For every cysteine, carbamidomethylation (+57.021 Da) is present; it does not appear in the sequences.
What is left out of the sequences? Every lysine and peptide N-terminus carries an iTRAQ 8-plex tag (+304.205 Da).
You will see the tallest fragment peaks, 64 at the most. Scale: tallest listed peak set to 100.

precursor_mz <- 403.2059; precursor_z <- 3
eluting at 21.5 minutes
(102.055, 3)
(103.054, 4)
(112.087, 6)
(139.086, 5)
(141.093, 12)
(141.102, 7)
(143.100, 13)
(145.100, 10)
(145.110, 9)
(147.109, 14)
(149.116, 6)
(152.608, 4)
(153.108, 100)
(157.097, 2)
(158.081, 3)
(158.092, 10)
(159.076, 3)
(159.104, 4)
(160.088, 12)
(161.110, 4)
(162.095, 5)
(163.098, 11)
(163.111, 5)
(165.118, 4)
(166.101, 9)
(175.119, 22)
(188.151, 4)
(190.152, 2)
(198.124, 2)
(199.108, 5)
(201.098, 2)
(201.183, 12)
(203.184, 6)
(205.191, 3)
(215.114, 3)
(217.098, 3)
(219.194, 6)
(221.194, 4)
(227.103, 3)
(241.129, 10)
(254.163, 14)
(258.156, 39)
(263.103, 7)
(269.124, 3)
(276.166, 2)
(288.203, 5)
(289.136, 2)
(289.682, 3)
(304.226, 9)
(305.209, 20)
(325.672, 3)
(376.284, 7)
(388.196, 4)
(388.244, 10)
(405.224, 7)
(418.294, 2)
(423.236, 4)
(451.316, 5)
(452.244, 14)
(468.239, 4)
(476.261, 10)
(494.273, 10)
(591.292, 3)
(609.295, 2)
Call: M[Oxidation]FDAFTR - confident
PTMs: oxidation on M1
Molecular formula: C47[13C]7H82N13[15N]O15S
Calculated monoisotopic mass: 1206.6010 Da
Intensity explained: 24%
Backbone bonds with an ion: 6 of 6
Source protein: Phycocyanin beta subunit (cpcB1, B0JHB5)
Protein positions: 1-7
Residues whose order the peaks leave open: none
Ion assignments: 112.087 (imm R-NH3), 158.092 (y1-NH3), 175.119 (y1), 258.156 (y2-H2O), 276.166 (y2), 405.224 (y3-H2O), 423.236 (y3), 452.244 (b1), 476.261 (y4-H2O), 494.273 (y4), 591.292 (y5-H2O), 609.295 (y5)

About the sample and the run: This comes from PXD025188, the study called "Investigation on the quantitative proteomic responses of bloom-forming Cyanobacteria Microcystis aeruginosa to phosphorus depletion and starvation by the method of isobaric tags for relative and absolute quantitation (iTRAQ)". The sample is from Microcystis aeruginosa. Cells ground in liquid nitrogen, TCA/acetone precipitation, SDT lysis, FASP trypsin digestion, 8-plex iTRAQ labelling, pooled, SCX fractionation into 15 fractions, C18 nanoLC-MS/MS (60 min) on Q Exactive, positive mode, top-10 HCD. The sample: strain: FACHB-905; material: cells; medium: BG-11 with varied phosphorus; time: 7 days; mixed conditions: phosphorus 5.4 mg/L (2 replicates), 0.054 mg/L (3 replicates), 0 mg/L (3 replicates); fraction: SCX fraction 6. Digestion protease: trypsin. Instrument: Q Exactive HF, HCD.